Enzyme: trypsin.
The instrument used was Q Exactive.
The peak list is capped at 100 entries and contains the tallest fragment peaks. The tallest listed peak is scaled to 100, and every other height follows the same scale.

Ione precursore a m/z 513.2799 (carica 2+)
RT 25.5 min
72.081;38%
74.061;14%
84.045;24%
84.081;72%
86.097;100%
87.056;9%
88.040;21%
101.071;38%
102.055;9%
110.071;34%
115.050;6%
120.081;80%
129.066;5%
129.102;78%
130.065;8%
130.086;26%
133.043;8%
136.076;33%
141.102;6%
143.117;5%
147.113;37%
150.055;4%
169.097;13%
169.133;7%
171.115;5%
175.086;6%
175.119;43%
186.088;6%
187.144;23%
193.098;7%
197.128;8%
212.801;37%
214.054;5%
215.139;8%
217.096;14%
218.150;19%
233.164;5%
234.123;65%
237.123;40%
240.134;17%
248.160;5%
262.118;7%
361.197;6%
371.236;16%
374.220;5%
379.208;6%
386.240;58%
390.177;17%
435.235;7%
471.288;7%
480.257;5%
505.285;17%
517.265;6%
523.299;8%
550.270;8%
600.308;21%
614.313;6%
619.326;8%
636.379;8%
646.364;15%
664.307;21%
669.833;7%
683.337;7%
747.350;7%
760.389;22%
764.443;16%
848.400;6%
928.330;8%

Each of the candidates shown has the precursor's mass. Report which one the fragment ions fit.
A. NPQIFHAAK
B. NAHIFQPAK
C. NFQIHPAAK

C fits best.

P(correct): 99%
Identified fragments: 84.045 = Q-NH3 immonium, 84.081 = K-NH3 immonium, 86.097 = L/I immonium, 87.056 = a1, 101.071 = Q immonium, 110.071 = H immonium, 120.081 = F immonium, 129.102 = y1-H2O, 130.086 = y1-NH3, 147.113 = y1, 218.150 = y2, 234.123 = a2, 240.134 = internal PAA, 262.118 = b2, 379.208 = internal QIH, 386.240 = y4, 390.177 = b3, 523.299 = y5, 636.379 = y6, 764.443 = y7